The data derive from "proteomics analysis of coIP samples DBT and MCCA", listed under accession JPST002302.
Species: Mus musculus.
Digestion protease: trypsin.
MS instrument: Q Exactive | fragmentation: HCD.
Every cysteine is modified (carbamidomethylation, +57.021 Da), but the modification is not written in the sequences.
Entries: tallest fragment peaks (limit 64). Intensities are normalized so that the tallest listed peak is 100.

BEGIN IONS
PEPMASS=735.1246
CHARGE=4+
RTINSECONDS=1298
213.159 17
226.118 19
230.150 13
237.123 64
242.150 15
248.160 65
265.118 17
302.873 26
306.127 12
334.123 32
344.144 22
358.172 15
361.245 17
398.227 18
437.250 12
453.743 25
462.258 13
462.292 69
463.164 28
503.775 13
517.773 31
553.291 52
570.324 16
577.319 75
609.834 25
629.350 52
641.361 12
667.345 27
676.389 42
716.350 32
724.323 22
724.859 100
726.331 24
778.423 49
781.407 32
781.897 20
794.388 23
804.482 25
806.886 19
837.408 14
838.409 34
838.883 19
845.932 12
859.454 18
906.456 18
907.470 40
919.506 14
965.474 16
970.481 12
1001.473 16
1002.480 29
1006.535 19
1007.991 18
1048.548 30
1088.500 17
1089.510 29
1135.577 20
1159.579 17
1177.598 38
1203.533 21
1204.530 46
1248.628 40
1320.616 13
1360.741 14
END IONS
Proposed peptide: KALQEAHQQALDDLQAEEDKVN[Deamidated]TLTK
Confidence: 0.99
Modified residues: deamidation on N22
Calculated monoisotopic mass: 2936.4727 Da
Error: -1.2 ppm
Explained intensity: 54%
Bond coverage: 20 of 25
Order not fixed by the main ion series: K1-E5, T25-K26
Fragment ions: 248.160 -> y2, 361.245 -> y3, 462.292 -> y4, 577.319 -> y5, 676.389 -> y6, 804.482 -> y7, 919.506 -> y8, 1048.548 -> y9, 1177.598 -> y10, 1248.628 -> y11, 570.324 -> b5, 641.361 -> b6, 778.423 -> b7, 453.743 -> b8++, 517.773 -> b9++, 553.291 -> b10++, 609.834 -> b11++, 667.345 -> b12++, 724.859 -> b13++, 781.407 -> b14++, 230.150 -> y2-H2O, 1159.579 -> y10-H2O, 794.388 -> y14-NH3++, 1007.991 -> y18-NH3++, 716.350 -> b13-NH3++, 1001.473 -> b18-NH3++, 242.150 -> int(LQ), 344.144 -> int(LDD)